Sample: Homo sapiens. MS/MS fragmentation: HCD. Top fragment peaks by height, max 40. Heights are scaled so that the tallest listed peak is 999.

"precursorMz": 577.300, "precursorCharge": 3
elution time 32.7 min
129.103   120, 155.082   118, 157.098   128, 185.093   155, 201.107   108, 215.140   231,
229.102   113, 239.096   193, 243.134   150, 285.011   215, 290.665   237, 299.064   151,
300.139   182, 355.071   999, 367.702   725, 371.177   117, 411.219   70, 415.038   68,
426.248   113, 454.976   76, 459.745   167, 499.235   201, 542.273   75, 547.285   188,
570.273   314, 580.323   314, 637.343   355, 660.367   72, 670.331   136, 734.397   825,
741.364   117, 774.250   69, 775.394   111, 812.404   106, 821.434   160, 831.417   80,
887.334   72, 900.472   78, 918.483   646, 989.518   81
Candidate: LEPMAAGAAPSPGPGPGPR
How sure: 0.99
Chemical formula: C75H120N22O23S | Calculated mass: 1728.8617 Da | Share of listed intensity explained: 67% | Source protein: PWWP domain-containing DNA repair factor 3A (PWWP3A, Q2TAK8) | Position in protein: 316-334 | Taxon: Homo sapiens | Precursor neutral mass: 1728.878 Da | Residues the ladder does not order: L1-E2, P3-G7, P14-G15, P16-R19
Peak annotations:
m/z 155.082: internal-PG
m/z 157.098: internal-PS-CO
m/z 185.093: internal-PS
m/z 201.107: internal-PM-CO
m/z 215.140: a2
m/z 229.102: internal-PM
m/z 243.134: b2
m/z 290.665: y6++
m/z 300.139: internal-PMA
m/z 367.702: y8++
m/z 371.177: internal-PMAA
m/z 411.219: y9++
m/z 426.248: y4
m/z 459.745: y10++
m/z 499.235: internal-PMAAGA
m/z 580.323: y6
m/z 637.343: y7
m/z 670.331: b7
m/z 734.397: y8
m/z 741.364: b8
m/z 812.404: b9
m/z 821.434: y9
m/z 900.472: y10-H2O
m/z 918.483: y10
m/z 989.518: y11